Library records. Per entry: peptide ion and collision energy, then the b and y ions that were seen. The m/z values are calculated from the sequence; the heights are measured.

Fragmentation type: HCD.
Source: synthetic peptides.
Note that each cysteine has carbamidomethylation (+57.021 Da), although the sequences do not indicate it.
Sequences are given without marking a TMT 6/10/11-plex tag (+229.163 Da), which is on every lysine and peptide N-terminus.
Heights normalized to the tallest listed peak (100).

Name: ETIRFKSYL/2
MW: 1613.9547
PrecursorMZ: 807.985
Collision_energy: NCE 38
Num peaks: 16
359.213 66 b1
460.260 47 b2
521.816 10 y6²⁺
573.345 33 b3
578.358 24 y7²⁺
617.390 44 b6²⁺
628.882 98 y8²⁺
660.906 43 b7²⁺
729.446 100 b4
739.455 33 y4
742.437 81 b8²⁺
876.514 20 b5
886.524 51 y5
1042.625 16 y6
1155.709 11 y7
1256.756 35 y8

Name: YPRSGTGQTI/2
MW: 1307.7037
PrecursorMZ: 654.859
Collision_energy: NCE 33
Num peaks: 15
132.102 10 y1
233.150 57 y2
361.208 2 y3
393.234 86 b1
395.724 5 b5²⁺
446.248 6 b6²⁺
474.759 15 b7²⁺
490.286 2 b2
538.788 58 b8²⁺
576.299 8 y6
589.312 100 b9²⁺
663.331 3 y7
916.485 67 y9
948.510 4 b7
1076.569 13 b8

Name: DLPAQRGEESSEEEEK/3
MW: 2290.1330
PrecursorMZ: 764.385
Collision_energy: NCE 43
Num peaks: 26
345.197 100 b1
376.276 35 y1
455.769 7 b6²⁺
458.281 47 b2
505.318 18 y2
548.801 5 b8²⁺
555.334 6 b3
613.322 6 b9²⁺
626.371 19 b4
634.361 13 y3
656.838 2 b10²⁺
700.354 2 b11²⁺
754.430 10 b5
763.404 10 y4
764.876 6 b12²⁺
769.363 2 y11²⁺
829.397 6 b13²⁺
892.446 4 y5
893.918 4 b14²⁺
917.437 8 y14²⁺
958.440 2 b15²⁺
973.979 14 y15²⁺
979.478 5 y6
1066.510 6 y7
1195.553 3 y8
1381.617 3 y10

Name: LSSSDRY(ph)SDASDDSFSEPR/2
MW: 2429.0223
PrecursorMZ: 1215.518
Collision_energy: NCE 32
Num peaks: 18
175.119 12 y1
272.172 100 y2
343.254 4 b1
401.214 5 y3
488.246 5 y4
517.318 4 b3
719.377 31 b5
722.347 79 y6
837.374 46 y7
854.849 5 b13²⁺
856.333 10 y14²⁺
1044.395 13 y18²⁺
1079.936 5 b17²⁺
1110.470 47 y10
1320.567 38 b9
1593.663 19 b12
1708.690 18 b13
1711.660 8 y14